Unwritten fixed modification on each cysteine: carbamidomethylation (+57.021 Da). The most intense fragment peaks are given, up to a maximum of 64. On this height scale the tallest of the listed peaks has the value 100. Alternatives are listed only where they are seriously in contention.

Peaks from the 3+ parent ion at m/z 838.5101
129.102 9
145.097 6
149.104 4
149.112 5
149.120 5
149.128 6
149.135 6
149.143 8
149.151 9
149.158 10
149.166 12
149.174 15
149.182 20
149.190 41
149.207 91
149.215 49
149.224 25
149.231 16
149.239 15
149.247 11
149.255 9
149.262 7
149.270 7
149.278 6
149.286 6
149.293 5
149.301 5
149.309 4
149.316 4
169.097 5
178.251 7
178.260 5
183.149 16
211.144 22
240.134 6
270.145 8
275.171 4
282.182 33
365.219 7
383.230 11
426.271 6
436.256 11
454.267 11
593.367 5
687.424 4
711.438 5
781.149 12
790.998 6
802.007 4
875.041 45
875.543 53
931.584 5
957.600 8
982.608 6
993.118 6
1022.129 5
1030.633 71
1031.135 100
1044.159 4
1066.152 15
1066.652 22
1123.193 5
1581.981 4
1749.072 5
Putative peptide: TAPLAPTIPAPAEKTPVKKKAKKAG
Confidence in the match: good
Mods: none | Mass error: -0.8 ppm | Matched intensity: 46% | Bond coverage: 8 of 24 | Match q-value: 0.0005 | Protein: Histone H1.3 (H1-3, P16402) | Termini: one end was not made by the enzyme | Order not fixed by the main ion series: T1-A2, P6-T7, P9-A10, P11-K22, K23-G25
Labelled peaks:
a2	145.097
APA internal	240.134
b3	270.145
y3	275.171
APL internal	282.182
b4-H2O	365.219
b4	383.230
a5	426.271
b5-H2O	436.256
b5	454.267
PLAPTI internal	593.367
y23+++	781.149
y15++	790.998
y17++	875.041
y17++ isotope	875.543
y18++	931.584
y20-NH3++	1022.129
y20++	1030.633
y20++ isotope	1031.135
y21++	1066.152
y21++ isotope	1066.652
y17	1749.072

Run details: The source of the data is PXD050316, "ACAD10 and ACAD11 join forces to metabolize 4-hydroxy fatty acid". The analysed material came from Homo sapiens. Conditions of this sample: material: cell lysate affinity pull-down; extract: anti-HA pull-down. enzyme=Glu-C. Which instrument and fragmentation? Orbitrap Fusion Lumos and HCD.